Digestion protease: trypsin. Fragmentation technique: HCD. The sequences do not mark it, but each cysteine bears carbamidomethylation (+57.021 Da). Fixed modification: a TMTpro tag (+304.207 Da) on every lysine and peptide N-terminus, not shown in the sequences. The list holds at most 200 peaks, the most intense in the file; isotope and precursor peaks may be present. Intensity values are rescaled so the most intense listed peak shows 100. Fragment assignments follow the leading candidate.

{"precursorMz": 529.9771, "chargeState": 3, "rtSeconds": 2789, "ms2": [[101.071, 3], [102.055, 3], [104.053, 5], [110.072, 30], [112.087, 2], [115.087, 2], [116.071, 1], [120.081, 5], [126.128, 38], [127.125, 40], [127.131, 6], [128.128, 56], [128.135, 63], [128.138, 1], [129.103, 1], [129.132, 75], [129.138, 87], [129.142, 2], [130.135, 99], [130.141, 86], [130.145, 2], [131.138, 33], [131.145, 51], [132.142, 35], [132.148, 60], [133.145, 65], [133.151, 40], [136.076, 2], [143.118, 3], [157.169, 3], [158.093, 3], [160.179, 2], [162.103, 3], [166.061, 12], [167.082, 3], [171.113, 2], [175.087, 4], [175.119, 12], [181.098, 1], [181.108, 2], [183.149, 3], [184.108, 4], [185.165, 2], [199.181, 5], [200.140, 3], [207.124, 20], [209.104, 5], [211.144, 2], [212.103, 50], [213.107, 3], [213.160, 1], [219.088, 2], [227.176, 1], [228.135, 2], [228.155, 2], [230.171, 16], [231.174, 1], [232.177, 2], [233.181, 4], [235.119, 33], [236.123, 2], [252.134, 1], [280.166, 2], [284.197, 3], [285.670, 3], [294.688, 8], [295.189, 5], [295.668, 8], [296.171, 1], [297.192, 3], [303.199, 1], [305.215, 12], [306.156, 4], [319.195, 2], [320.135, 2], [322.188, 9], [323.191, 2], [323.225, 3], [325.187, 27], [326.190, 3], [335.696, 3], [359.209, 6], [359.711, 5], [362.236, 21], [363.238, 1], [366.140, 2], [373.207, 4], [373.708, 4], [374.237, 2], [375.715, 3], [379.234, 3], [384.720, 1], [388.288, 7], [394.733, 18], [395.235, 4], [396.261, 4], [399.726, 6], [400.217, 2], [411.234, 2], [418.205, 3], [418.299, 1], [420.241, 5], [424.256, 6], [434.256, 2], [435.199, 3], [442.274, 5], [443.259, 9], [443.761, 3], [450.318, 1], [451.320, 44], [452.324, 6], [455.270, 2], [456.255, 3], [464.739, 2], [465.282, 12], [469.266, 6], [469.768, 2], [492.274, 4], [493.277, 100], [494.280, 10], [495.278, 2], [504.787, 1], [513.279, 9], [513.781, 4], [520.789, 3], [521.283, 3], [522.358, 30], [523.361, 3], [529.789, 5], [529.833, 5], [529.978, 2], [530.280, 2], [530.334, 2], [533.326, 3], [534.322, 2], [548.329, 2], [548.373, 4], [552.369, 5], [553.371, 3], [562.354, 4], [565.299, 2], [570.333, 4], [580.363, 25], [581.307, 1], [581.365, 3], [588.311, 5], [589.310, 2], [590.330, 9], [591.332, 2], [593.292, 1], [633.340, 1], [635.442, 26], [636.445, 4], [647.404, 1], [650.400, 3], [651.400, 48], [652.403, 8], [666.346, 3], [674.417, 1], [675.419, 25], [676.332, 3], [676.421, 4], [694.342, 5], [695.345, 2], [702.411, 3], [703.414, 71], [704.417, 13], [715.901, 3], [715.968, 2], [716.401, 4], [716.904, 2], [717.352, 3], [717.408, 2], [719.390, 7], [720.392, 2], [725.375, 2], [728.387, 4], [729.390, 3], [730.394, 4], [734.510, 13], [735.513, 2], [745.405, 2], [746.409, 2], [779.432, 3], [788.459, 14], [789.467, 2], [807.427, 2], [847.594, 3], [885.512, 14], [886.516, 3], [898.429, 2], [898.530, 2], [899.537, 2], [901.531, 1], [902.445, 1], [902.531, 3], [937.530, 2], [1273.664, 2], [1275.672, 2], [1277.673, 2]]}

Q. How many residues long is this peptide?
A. 9 amino acid residues.

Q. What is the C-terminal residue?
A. It is lysine (K).

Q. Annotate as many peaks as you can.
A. y(1) (451.320), y(2) (580.363), y(3) (651.400), y(4) (788.459), y(4)++ (394.733), y(5) (885.512), y(5)++ (443.259), y(7)++ (548.329), b(1) (362.236), b(2) (493.277), b(3) (590.330), b(4) (703.414), b(6) (937.530), b(6)++ (469.266), b(7)++ (504.787), y(2)-H2O (562.354), y(5)-H2O++ (434.256), a(2) (465.282), a(4) (675.419), parent+++ (529.978), int(HA-CO) (181.108), int(PL-CO) (183.149), int(PH-CO) (207.124), int(HA) (209.104), int(PL) (211.144), int(PH) (235.119), int(PHA) (306.156), int(PHAE) (435.199), imm E (102.055), imm M (104.053), imm H (110.072), whole tag (305.215), reporter (126.128), reporter (127.125), reporter (127.131), reporter (128.128), reporter (128.135), reporter (128.138), reporter (129.132), reporter (129.138), reporter (129.142), reporter (130.135), reporter (130.141), reporter (130.145), reporter (131.138), reporter (131.145), reporter (132.142), reporter (132.148), reporter (133.145), reporter (133.151), int(PH) isotope (236.123), b(1) isotope (363.238), y(4)++ isotope (395.235), y(5)++ isotope (443.761), y(1) isotope (452.324), b(6)++ isotope (469.768), b(2) isotope (494.280), y(2) isotope (581.365), b(3) isotope (591.332), y(3) isotope (652.403), a(4) isotope (676.421), b(4) isotope (704.417), y(4) isotope (789.467), y(5) isotope (886.516)

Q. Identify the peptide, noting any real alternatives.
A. GMPLPHAEK
Posterior probability: 0.99